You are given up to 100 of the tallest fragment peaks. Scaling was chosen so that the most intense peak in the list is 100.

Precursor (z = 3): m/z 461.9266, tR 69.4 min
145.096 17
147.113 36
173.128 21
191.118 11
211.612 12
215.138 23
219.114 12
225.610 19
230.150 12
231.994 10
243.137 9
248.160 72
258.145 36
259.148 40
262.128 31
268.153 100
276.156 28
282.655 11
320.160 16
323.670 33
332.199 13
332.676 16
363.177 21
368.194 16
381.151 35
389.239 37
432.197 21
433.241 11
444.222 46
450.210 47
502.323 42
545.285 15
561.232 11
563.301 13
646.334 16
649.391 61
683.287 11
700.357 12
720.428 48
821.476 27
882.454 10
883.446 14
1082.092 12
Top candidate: PQHSITAFLIEK (prob. 99%)
Mods: none | Calculated monoisotopic mass: 1382.7558 Da | Error: +1.6 ppm | Bonds covered: 9 of 11 | Protein: Isovaleryl-CoA dehydrogenase, mitochondrial (RvY_04869-1, A0A1D1UZQ1) | Residues: 217-228 | Taxon: Ramazzottius varieornatus | Measured neutral mass: 1382.758 Da | Stretches of unproven order: P1-H3
Peak annotations:
m/z 147.113: y1
m/z 276.156: y2
m/z 389.239: y3
m/z 502.323: y4
m/z 649.391: y5
m/z 720.428: y6
m/z 821.476: y7
m/z 363.177: b3
m/z 450.210: b4
m/z 225.610: b4 2+
m/z 563.301: b5
m/z 332.676: b6 2+
m/z 368.194: b7 2+
m/z 882.454: b8
m/z 258.145: y2-H2O
m/z 432.197: b4-H2O
m/z 545.285: b5-H2O
m/z 646.334: b6-H2O
m/z 323.670: b6-H2O 2+
m/z 191.118: internal-AF-CO
m/z 215.138: internal-IT
m/z 219.114: internal-AF
m/z 320.160: internal-TAF
m/z 332.199: internal-AFL
m/z 433.241: internal-ITAF

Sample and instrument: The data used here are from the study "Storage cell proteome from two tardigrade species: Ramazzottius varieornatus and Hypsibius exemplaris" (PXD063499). Species in the dataset: Ramazzottius varieornatus and Hypsibius exemplaris. Recorded for this sample: material: storage cells; treatment: starved 48 h. Proteins were proteolysed with trypsin. MS instrument: Orbitrap Exploris 480 | fragmentation: HCD.